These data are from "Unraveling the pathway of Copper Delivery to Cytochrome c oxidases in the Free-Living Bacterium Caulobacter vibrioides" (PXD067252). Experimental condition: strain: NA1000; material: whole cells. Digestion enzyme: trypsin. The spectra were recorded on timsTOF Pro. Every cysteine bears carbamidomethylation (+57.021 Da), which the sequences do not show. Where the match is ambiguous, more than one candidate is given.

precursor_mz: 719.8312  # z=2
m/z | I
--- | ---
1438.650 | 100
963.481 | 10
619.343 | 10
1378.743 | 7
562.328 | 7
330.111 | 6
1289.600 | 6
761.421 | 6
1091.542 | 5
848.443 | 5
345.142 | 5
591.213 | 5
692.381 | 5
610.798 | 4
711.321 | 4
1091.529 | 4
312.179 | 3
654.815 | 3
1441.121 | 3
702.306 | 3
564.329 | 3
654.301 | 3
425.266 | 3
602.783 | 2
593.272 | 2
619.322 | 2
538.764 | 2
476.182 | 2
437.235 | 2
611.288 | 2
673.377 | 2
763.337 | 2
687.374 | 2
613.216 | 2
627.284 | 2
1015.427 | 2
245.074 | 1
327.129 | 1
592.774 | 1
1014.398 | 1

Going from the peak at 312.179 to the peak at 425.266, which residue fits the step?
For a gap of 113.087, the match is leucine or isoleucine (L/I), with residue mass 113.084.

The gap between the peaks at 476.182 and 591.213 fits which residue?
A gap of 115.031 fits aspartate (D), residue mass 115.027.

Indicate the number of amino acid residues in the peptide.
Length: 13 residues.

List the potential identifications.
1) MSEQDSAAGHLHR, 99%

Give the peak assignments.
* 312.18 = y2
* 327.13 = int. SEQ-H2O
* 330.11 = b3-H2O
* 345.14 = int. SEQ
* 425.27 = y3
* 476.18 = b4
* 562.33 = y4
* 591.21 = b5
* 610.80 = y11²⁺
* 619.34 = y5
* 654.30 = y12²⁺
* 711.32 = prec-NH3²⁺
* 761.42 = y7
* 848.44 = y8
* 963.48 = y9
* 1014.40 = b10
* 1091.53 = y10
* 1289.60 = y12-H2O
* 1438.65 = prec

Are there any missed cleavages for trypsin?
None were missed.

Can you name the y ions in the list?
y2, y3, y4, y5, y7, y8, y9, y10, y11 and y12.

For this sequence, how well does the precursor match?
The error is +4.1 ppm relative to the theoretical m/z of 719.8282.

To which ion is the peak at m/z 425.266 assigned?
Ion y3 is the peak at m/z 425.266: the last 3 residues (LHR), charge 1+.